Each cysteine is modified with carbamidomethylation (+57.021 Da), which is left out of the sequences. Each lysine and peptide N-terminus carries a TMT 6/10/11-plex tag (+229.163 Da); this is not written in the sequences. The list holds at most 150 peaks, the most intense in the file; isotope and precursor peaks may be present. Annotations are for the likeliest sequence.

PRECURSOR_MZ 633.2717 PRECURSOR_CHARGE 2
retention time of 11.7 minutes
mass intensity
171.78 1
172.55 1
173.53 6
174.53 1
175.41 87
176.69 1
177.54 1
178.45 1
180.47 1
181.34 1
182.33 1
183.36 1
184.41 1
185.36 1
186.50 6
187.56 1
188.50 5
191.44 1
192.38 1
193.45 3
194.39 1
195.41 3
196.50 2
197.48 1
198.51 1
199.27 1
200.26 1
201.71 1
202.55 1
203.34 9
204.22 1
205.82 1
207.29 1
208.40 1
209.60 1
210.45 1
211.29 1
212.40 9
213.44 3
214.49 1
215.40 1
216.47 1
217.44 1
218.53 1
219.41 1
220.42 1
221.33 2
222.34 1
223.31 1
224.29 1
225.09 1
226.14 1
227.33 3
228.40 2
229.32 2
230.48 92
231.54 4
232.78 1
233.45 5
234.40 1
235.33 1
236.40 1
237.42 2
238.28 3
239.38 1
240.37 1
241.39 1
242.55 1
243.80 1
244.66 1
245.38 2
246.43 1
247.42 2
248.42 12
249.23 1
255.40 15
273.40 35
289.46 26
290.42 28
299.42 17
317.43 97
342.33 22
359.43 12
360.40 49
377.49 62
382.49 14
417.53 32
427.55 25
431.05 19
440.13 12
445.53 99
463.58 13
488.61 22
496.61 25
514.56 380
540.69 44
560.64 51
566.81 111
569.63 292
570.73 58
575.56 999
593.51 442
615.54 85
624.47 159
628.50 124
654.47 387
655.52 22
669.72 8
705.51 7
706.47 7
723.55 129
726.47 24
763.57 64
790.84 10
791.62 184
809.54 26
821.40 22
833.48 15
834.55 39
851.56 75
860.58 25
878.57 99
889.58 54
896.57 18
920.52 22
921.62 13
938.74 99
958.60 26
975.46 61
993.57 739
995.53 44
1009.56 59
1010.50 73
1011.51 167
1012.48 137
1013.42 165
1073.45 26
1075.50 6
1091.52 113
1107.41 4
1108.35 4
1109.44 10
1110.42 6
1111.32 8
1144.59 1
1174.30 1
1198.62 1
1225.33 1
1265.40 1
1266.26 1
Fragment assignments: 175.41 -> y1 +R, 290.42 -> y2 +D, 377.49 -> y3 +S, 654.47 -> y6 +GGY, 821.40 -> y7 +S(+79.97), 317.43 -> b1 +S, 445.53 -> b2 +Q, 726.47 -> b5 +S(+79.97)GG, 889.58 -> b6 +Y, 1091.52 -> b8 +SD, 273.40 -> y2-17, 360.40 -> y3-17, 723.55 -> y7-98, 851.56 -> y8-98, 427.55 -> b2-18, 514.56 -> b3-98, 628.50 -> b5-98, 791.62 -> b6-98, 878.57 -> b7-98, 958.60 -> b7-18, 993.57 -> b8-98, 1073.45 -> b8-18, 289.46 -> a1, 417.53 -> a2, 624.47 -> p-18^2, 655.52 -> y6 13C
Assignment: SQS(+79.97)GGYSDR (almost certain, 99%)
Formula: C45[13C]4H78N14[15N]O22P
Theoretical neutral mass: 1264.5288 Da
Error: +0.0 ppm
Bond coverage: 7 of 8
Protein: Cold-inducible RNA-binding protein (CIRBP, Q14011)
Location: 146-154
Precursor neutral mass: 1264.529 Da
Residues whose order the peaks leave open: none

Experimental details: Taxon: Homo sapiens. Sample details: strain: ALL-5 primary acute lymphoblastic leukemia cells; material: cells (G1 phase, elutriated); health: acute lymphoblastic leukemia; medium: Iscove's Modified Dulbecco's Medium with supplements; extract: phosphopeptide enriched (TiO2 and Fe-NTA). The proteins were cleaved with trypsin. Spectra were acquired on Orbitrap Fusion Lumos. Low-resolution MS/MS; allow 0.5 m/z on fragment masses.